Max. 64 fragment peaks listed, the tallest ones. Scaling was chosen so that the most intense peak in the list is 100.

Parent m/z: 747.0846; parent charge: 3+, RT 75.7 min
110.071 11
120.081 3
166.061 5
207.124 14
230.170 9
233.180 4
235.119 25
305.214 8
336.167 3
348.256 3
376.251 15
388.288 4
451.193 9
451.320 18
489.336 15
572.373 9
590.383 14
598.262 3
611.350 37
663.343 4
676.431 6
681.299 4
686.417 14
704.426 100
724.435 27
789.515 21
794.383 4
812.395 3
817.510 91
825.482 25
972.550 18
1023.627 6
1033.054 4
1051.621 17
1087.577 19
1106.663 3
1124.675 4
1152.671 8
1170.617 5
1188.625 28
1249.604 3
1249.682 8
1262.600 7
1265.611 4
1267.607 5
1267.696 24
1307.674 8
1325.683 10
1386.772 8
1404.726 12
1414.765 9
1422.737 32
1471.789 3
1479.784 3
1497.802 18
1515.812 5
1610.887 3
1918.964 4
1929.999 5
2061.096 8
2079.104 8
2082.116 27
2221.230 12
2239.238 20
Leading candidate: [+304.2071]-ALTNLPHTDFTLC[+57.0215]K[+304.2071] [0.99]
Modified residues: a TMTpro tag on the N-terminus, carbamidomethylation on C13 and a TMTpro tag on K14; Chemical formula: C88[13C]14H165N21[15N]4O28S; Error: -0.4 ppm; From protein: Eukaryotic translation initiation factor 3 subunit K (Eif3k, A0A8I6AIB7); Residues: 73-86; Precursor neutral mass: 2238.232 Da
Peaks accounted for:
m/z 451.320: y1
m/z 611.350: y2
m/z 724.435: y3
m/z 825.482: y4
m/z 972.550: y5
m/z 1087.577: y6
m/z 1188.625: y7
m/z 1325.683: y8
m/z 663.343: y8++
m/z 1422.737: y9
m/z 376.251: b1
m/z 489.336: b2
m/z 590.383: b3
m/z 704.426: b4
m/z 817.510: b5
m/z 1051.621: b7
m/z 1152.671: b8
m/z 1267.696: b9
m/z 1414.765: b10
m/z 1515.812: b11
m/z 1170.617: y7-H2O
m/z 1307.674: y8-H2O
m/z 1404.726: y9-H2O
m/z 572.373: b3-H2O
m/z 686.417: b4-H2O
m/z 1249.682: b9-H2O
m/z 1497.802: b11-H2O
m/z 1610.887: b12-H2O
m/z 348.256: a1
m/z 676.431: a4
m/z 789.515: a5
m/z 1023.627: a7
m/z 1124.675: a8
m/z 1386.772: a10
m/z 2239.238: p
m/z 207.124: internal PH-CO
m/z 235.119: internal PH
m/z 336.167: internal PHT
m/z 451.193: internal PHTD
m/z 598.262: internal PHTDF
m/z 110.071: immonium H
m/z 120.081: immonium F
m/z 305.214: whole tag

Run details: Species sampled: Rattus norvegicus. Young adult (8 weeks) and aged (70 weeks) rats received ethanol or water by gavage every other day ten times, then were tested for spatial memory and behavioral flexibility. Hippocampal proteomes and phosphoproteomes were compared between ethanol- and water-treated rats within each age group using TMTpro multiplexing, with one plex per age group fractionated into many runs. Recorded for this sample: material: hippocampus; time: young adult (8 weeks old at start); tmt mix: ethanol gavage and water gavage rats; fraction: 12. Peptides were generated by digestion with trypsin. Source instrument: Q Exactive HF.